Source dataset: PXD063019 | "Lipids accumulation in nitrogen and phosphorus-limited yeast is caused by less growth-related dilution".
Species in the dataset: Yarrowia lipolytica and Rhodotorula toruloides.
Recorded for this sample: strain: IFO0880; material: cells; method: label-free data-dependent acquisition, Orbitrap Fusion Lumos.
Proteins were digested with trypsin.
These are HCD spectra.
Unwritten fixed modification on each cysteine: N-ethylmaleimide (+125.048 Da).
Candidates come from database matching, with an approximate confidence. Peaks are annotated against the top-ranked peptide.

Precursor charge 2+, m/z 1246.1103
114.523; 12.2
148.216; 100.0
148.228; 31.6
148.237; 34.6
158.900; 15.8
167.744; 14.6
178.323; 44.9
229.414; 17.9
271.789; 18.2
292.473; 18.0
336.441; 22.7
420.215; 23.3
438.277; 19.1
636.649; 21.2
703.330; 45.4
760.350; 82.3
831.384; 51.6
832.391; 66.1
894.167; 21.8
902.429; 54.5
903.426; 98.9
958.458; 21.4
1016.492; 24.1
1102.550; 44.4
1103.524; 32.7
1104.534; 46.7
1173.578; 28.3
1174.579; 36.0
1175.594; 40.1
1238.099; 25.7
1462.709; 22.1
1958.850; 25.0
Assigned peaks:
- y4, 420.22
- y7 +PDA, 703.33
- y8 +G, 760.35
- y9 +A, 831.38
- y10 +A, 902.43
- y12 +SL, 1102.55
- y13 +A, 1173.58
- y24^2+, 1103.52
- b5-18, 438.28
- y13 iso1, 1174.58
Best hit: TLAGLSGSQSESSLASLAAGPDATDGK
Chance of being right: 0.90
Modifications: none; Chemical formula: C102H171N29O43; Calculated mass: 2490.2086 Da; Share of listed intensity explained: 36%; Bond coverage: 8 of 26; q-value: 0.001; Protein: FGENESH: predicted gene_8.469 protein (FGENESH: predicted gene_8.469, A0A0K3CIG6); Order taken from the database: T1-A3, G4-L14, S16-L17, P21-A23, T24-K27